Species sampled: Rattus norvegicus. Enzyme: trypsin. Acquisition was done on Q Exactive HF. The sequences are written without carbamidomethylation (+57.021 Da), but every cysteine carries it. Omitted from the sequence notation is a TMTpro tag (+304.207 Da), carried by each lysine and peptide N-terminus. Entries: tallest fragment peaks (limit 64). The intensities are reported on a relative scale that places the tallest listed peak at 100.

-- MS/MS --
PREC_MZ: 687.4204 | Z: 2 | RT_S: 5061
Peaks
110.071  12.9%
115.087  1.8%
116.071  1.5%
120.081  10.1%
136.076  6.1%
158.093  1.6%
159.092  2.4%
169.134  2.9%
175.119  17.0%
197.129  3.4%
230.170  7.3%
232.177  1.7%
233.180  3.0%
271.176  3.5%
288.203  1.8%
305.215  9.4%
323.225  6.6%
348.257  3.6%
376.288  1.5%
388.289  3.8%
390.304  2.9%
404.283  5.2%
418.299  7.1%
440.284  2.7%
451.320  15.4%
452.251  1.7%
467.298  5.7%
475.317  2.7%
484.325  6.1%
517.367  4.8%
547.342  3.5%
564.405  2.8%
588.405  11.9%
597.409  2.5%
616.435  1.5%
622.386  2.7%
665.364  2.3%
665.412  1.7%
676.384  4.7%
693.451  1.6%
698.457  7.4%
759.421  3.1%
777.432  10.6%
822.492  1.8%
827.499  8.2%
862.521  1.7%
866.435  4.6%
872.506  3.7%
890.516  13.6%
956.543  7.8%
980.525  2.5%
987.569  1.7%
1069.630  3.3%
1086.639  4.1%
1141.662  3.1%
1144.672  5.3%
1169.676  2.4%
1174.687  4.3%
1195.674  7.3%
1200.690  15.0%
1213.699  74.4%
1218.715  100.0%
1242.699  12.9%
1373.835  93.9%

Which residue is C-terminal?
Arginine, symbol R.

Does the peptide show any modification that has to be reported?
Modifications to report: none.

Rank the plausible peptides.
  LEETLPVIR (very strong)

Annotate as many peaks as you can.
y1-17: 158.093
y1: 175.119
y2-17: 271.176
y2: 288.203
cleaved tag: 305.215
a1: 390.304
b1: 418.299
y4-17: 467.298
y4: 484.325
b2: 547.342
y5: 597.409
b3: 676.384
y6: 698.457
b4-18: 759.421
b4: 777.432
y7: 827.499
a5: 862.521
b5-18: 872.506
b5: 890.516
y8: 956.543
b6: 987.569
b7: 1086.639
p: 1373.835

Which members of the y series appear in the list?
y1, y2, y4, y5, y6, y7 and y8.

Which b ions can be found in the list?
b1, b2, b3, b4, b5, b6 and b7.